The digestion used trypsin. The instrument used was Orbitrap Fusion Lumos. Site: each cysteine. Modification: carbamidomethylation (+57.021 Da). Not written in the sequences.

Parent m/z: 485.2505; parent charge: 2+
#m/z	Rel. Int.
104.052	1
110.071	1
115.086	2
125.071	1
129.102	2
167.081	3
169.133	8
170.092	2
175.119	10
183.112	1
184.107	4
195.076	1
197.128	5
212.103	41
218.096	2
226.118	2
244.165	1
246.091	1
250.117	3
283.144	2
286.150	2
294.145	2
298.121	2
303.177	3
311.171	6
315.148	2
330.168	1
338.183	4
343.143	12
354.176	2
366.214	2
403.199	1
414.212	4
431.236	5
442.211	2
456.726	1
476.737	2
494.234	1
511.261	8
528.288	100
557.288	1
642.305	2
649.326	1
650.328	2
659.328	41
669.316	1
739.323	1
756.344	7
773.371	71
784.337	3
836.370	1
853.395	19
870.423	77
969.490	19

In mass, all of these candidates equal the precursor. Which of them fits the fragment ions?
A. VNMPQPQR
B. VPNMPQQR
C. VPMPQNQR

Option B.

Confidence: firm, 99%
Marked peaks:
  175.119 y1
  303.177 y2
  431.236 y3
  528.288 y4
  659.328 y5
  330.168 y5++
  773.371 y6
  870.423 y7
  197.128 b2
  311.171 b3
  442.211 b4
  286.150 y2-NH3
  414.212 y3-NH3
  511.261 y4-NH3
  642.305 y5-NH3
  756.344 y6-NH3
  853.395 y7-NH3
  294.145 b3-NH3
  169.133 a2
  476.737 precursor-NH3++
  969.490 precursor
  184.107 internal PN-CO
  212.103 internal PN
  218.096 internal NM-CO
  226.118 internal PQ
  246.091 internal NM
  343.143 internal PNM
  354.176 internal PQQ
  104.052 immonium M